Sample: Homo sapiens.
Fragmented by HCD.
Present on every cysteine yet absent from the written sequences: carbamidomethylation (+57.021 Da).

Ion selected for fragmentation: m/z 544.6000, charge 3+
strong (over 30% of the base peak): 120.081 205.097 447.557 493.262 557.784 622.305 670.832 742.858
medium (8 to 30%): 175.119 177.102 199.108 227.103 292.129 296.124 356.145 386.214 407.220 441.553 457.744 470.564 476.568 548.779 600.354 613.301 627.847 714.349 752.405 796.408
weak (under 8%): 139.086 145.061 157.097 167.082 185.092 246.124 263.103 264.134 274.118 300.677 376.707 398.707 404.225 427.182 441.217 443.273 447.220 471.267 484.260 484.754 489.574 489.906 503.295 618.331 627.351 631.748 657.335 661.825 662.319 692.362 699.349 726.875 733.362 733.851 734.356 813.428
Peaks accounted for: 175.12 y1 +R, 386.21 y3 +PN, 813.43 y7, 407.22 y7^2, 457.74 y8^2 +T, 493.26 y9^2 +A, 557.78 y10^2 +E, 622.31 y11^2 +E, 670.83 y12^2 +P, 447.56 y12^3, 714.35 y13^2 +S, 476.57 y13^3, 742.86 y14^2 +G, 205.10 b2 +FG, 292.13 b3 +S, 699.35 y6-NH3, 796.41 y7-NH3, 398.71 y7-NH3^2, 484.26 y9-H2O^2, 484.75 y9-NH3^2, 548.78 y10-H2O^2, 613.30 y11-H2O^2, 661.83 y12-H2O^2, 662.32 y12-NH3^2, 733.85 y14-H2O^2, 274.12 b3-H2O, 177.10 a2, 264.13 a3, 145.06 int. GS, 157.10 int. SP-CO, 167.08 int. SP-H2O, 185.09 int. SP, 199.11 int. TP, 227.10 int. PE, 356.15 int. PEE, 427.18 int. PEEA, 120.08 F immonium, 734.36 y14-H2O^2 13C
ID: FGSPEEATPSSRPNR 0.99
Intensity explained: 84%; Source protein: Jupiter microtubule associated homolog 2 (JPT2, Q9H910); Residues: 28-42; Neutral mass: 1630.778 Da; Order not shown by the fragments: P9-R12, P13-N14